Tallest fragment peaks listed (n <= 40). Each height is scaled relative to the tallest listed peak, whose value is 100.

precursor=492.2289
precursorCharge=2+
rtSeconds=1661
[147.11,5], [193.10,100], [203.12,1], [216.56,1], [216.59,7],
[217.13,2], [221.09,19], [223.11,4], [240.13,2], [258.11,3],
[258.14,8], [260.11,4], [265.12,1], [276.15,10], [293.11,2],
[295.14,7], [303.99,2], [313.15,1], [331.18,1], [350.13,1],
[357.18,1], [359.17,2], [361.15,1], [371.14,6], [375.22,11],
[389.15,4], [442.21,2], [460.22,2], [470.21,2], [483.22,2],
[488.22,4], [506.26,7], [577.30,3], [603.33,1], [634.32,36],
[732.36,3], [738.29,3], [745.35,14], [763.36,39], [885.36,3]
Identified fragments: 193.10 a2, 763.36 y7, 634.32 y6, 221.09 b2, 745.35 y7-H2O, 375.22 y3, 276.15 y2, 258.14 y2-H2O, 506.26 y4, 147.11 y1, 389.15 b4-H2O, 260.11 internal GAM, 577.30 y5, 258.11 internal EGA, 359.17 internal GAMV, 483.22 precursor-H2O++, 293.11 internal YE, 265.12 internal YE-CO, 350.13 b3
Shortlist:
#1 GYEGAMVEK	almost certain
Chemical formula: C42H66N10O15S | Calculated monoisotopic mass: 982.4430 Da | Error: +0.3 ppm | Bonds covered: 7 of 8 | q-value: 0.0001 | Source protein: G protein-coupled receptor kinase (grk1a, Q1XHM0) | Residues: 232-240 | Organism: Danio rerio | Order taken from the database: G1-Y2

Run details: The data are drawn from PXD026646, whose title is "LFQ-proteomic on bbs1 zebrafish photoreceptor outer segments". Source organism: Danio rerio. Sample details: material: photoreceptor outer segments (retina); genotype: bbs1 knockout; time: adult, 5 months; extract: sucrose gradient enriched outer segments. Proteolysis was carried out with trypsin. Peptides were fragmented with HCD and the spectra were recorded on Q Exactive HF.